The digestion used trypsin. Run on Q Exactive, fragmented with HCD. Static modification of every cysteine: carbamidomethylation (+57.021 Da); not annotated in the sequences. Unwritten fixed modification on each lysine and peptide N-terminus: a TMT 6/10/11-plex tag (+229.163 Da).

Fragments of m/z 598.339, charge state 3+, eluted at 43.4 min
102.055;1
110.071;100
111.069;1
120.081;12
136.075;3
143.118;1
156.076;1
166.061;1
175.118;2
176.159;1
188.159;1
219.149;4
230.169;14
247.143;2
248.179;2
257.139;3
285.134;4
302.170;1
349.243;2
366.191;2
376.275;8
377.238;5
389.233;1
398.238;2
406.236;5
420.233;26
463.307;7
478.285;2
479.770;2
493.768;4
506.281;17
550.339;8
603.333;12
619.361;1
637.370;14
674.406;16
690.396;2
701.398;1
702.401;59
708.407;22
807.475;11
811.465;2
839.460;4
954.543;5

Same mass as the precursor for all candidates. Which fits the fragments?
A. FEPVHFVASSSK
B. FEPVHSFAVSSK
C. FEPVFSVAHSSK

Candidate A: FEPVHFVASSSK. The counts of b and y ions that match are 14 for A, 10 for B and 7 for C.

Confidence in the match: almost certain
Identified fragments: immonium H = 110.07 | b4 = 702.40 | b5++ = 420.23 | y5 = 708.41 | b2 = 506.28 | a4 = 674.41 | whole tag = 230.17 | y4 = 637.37 | immonium F = 120.08 | b3 = 603.33 | y6 = 807.48 | y3 = 550.34 | y1 = 376.28 | y2 = 463.31 | b1 = 377.24 | y7 = 954.54 | b6++ = 493.77 | b5 = 839.46 | int FV-CO = 219.15 | int HF = 285.13 | int HF-CO = 257.14 | a5 = 811.47 | int FV = 247.14 | y5-H2O = 690.40 | a2 = 478.29 | a1 = 349.24 | y4-H2O = 619.36 | immonium E = 102.06